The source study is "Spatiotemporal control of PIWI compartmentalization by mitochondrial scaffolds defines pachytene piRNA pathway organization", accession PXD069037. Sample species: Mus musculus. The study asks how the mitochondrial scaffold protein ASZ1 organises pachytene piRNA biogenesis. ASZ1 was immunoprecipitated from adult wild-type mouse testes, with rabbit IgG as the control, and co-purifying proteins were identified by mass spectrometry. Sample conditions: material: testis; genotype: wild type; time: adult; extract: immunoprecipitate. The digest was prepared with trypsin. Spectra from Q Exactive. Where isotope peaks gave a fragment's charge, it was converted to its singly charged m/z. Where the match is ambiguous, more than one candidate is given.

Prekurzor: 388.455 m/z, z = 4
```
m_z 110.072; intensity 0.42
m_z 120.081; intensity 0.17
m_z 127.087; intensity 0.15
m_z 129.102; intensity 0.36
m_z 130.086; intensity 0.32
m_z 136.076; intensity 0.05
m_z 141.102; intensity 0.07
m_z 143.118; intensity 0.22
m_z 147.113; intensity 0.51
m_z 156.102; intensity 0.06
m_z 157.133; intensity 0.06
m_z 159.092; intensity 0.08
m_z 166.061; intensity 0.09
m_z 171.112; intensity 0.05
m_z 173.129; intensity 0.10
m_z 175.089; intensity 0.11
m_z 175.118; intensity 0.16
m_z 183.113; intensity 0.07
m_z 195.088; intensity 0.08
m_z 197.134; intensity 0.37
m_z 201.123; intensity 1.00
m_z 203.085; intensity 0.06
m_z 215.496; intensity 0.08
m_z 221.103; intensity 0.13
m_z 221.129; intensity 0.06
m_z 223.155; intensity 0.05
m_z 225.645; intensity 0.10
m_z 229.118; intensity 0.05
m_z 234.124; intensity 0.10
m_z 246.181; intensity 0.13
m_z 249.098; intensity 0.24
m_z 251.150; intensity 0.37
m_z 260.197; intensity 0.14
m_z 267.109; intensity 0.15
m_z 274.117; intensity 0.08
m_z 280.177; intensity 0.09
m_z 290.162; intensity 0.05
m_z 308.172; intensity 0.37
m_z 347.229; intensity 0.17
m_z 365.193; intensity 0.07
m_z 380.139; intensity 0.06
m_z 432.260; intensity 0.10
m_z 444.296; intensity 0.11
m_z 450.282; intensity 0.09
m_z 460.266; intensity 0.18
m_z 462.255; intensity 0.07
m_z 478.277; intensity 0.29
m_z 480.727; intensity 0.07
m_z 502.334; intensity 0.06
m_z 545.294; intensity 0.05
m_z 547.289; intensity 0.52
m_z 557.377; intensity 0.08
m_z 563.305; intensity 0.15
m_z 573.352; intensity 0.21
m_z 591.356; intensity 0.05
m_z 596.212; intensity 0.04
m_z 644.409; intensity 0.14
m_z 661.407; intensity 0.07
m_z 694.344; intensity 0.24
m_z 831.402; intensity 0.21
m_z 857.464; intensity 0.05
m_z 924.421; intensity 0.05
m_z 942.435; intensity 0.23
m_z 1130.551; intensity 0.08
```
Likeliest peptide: LHGLGLEHMTDSLK [firm, 99%]
PTMs: none; Molecular formula: C67H111N19O21S; Monoisotopic mass: 1549.7923 Da; Matched intensity: 66%; Bonds covered: 12 of 13; Cleavage: one end was not made by the enzyme
Assignments: 110.072 [imm H], 129.102 [y1-H2O], 130.086 [y1-NH3], 143.118 [int GL-CO], 147.113 [y1], 171.112 [int GL], 173.129 [int SL-CO], 183.113 [int SL-H2O], 195.088 [int HG], 201.123 [int SL], 223.155 [a2], 249.098 [int EH-H2O], 251.150 [b2], 260.197 [y2], 267.109 [int EH], 280.177 [a3], 290.162 [b3-H2O], 308.172 [b3], 347.229 [y3], 365.193 [int HGLG], 450.282 [a5], 460.266 [b5-H2O], 462.255 [y4], 478.277 [b5], 480.727 [y8++], 545.294 [y5-H2O], 563.305 [y5], 573.352 [b6-H2O], 591.356 [b6], 694.344 [y6], 831.402 [y7], 857.464 [b8], 942.435 [y8-H2O], 1130.551 [y10]